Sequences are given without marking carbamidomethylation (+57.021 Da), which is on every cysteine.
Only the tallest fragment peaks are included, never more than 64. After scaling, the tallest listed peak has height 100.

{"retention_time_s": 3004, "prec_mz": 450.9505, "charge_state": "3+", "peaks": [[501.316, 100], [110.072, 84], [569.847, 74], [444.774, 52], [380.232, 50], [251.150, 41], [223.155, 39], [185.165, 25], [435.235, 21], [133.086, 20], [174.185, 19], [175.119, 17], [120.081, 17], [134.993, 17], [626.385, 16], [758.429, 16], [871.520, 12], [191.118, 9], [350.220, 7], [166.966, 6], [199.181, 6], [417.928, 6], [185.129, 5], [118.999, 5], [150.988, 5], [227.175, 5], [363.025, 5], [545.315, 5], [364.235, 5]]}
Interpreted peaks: imm(H) = 110.072 | y1 = 175.119 | internal-LA = 185.129 | a2 = 185.165 | internal-LL-28 = 199.181 | internal-LH-28 = 223.155 | internal-LL = 227.175 | internal-LH = 251.150 | b3 = 350.220 | internal-LHL = 364.235 | y9^3+ = 380.232 | y10^3+ = 417.928 | y3 = 435.235 | y7^2+ = 444.774 | y8^2+ = 501.316 | y9^2+ = 569.847 | y10^2+ = 626.385 | y6-17 = 758.429 | y7-17 = 871.520
Candidates, best first: {"VLHLLALRPYR": "secure"}
PTMs: none
Chemical formula: C64H107N19O13
Theoretical neutral mass: 1349.8296 Da
Precursor mass error: +0.1 ppm
Share of listed intensity explained: 84%
Bond coverage: 6 of 10
Protein: RNA polymerase II elongation factor ELL (Ell, O08856)
Taxon: Mus musculus
Precursor neutral mass: 1349.830 Da

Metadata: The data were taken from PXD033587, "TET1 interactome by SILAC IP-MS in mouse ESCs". The origin of the sample is Mus musculus. Conditions of this sample: material: embryonic stem cells; silac mix: Tet1 FLAG IP (light) vs empty vector IP (heavy). Enzymatic digestion was performed using trypsin. Peptides were fragmented with HCD and the spectra were recorded on LTQ Orbitrap Velos.